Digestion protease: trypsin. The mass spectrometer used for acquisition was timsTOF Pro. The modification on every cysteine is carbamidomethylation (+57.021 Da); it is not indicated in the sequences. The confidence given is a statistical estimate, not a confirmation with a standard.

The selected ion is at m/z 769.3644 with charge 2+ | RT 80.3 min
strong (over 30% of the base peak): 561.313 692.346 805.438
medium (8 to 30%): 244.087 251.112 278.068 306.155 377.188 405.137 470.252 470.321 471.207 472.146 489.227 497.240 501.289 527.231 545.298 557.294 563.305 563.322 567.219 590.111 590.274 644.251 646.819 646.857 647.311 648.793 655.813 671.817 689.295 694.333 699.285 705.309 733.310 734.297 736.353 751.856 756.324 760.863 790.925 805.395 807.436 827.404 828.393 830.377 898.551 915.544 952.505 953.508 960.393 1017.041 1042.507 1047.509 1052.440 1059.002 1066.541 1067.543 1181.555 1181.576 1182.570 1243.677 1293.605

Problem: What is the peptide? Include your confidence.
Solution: DLQDNFLMALAMR
ID confidence: 90%
Competing matches: none found

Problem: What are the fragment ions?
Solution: 306.155 -> y_2 | 377.188 -> y_3 | 561.313 -> y_5 | 646.819 -> y_11-NH3++ | 692.346 -> y_6 | 733.310 -> b_6 | 760.863 -> prec-NH3++ | 805.438 -> y_7 | 828.393 -> b_7-H2O | 952.505 -> y_8 | 960.393 -> b_8-NH3 | 1066.541 -> y_9 | 1181.576 -> y_10 | 1182.570 -> y_10 isotope

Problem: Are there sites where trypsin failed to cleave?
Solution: Missed cleavages: none.

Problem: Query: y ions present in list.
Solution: y2, y3, y5, y6, y7, y8, y9 and y10.

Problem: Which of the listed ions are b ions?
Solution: b6.

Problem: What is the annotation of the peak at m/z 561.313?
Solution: m/z 561.313 corresponds to y_5, i.e. the last 5 residues (ALAMR), charge 1+.